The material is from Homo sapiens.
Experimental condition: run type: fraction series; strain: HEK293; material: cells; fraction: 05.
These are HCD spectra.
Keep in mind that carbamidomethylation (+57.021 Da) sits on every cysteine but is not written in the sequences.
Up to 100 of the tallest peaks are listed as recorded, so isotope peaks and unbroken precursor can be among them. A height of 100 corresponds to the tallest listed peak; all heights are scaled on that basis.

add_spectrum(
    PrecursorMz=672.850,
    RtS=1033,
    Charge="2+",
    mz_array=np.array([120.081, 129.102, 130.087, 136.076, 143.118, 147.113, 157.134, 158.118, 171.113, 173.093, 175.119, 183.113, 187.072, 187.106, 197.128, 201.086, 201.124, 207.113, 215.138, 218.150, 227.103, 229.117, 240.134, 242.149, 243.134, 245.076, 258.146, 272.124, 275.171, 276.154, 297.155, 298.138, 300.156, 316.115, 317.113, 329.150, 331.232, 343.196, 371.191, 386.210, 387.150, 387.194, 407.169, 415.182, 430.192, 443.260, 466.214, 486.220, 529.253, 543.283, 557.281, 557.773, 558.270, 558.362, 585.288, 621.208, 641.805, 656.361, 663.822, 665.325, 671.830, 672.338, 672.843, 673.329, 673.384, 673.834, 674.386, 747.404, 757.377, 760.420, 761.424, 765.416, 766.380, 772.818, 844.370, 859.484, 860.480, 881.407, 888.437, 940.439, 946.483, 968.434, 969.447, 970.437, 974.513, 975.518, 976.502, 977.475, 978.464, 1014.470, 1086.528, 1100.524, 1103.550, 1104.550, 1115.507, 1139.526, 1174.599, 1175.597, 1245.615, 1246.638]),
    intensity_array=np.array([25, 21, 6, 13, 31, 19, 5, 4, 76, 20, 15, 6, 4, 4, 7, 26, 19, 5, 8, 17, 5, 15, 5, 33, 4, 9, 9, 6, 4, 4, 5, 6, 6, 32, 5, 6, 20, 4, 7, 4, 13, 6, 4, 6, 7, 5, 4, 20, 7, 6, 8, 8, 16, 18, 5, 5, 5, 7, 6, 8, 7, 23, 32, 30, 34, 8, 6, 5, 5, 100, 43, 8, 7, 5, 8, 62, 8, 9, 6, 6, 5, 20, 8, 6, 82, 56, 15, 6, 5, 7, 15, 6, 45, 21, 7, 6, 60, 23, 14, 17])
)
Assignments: 147.113 y1 +K, 218.150 y2 +A, 331.232 y3 +I, 558.362 y5 +NI, 760.420 y7 +SD, 859.484 y8 +V, 974.513 y9 +D, 1103.550 y10 +E, 1174.599 y11 +A, 1245.615 y12 +A, 171.113 b2 +VA, 242.149 b3 +A, 371.191 b4 +E, 486.220 b5 +D, 585.288 b6 +V, 1014.470 b10, 129.102 y1-H2O, 130.087 y1-NH3, 201.124 y2-NH3, 656.361 y6-NH3, 1086.528 y10-NH3, 543.283 y10-H2O++, 143.118 a2, 343.196 a4, 173.093 internal AE-CO, 187.106 internal VS, 201.086 internal AE, 245.076 internal ED, 272.124 internal AAE, 316.115 internal AED, 387.150 internal AAED, 415.182 internal AEDV, 430.192 internal SDNI, 761.424 y7 13C, 860.480 y8 13C, 975.518 y9 13C, 1104.550 y10 13C, 1175.597 y11 13C
Potential peptides: {"VAAEDVSDNIIAK": "high"}
Modifications: none | Chemical formula: C57H97N15O22 | Calculated mass: 1343.6933 Da | Matched intensity: 64% | Bonds covered: 10 of 12 | Source protein: HEAT repeat-containing protein 1 (HEATR1, Q9H583) | Taxon: Homo sapiens | Measured neutral mass: 1343.685 Da | Order not shown by the fragments: S7-D8, N9-I10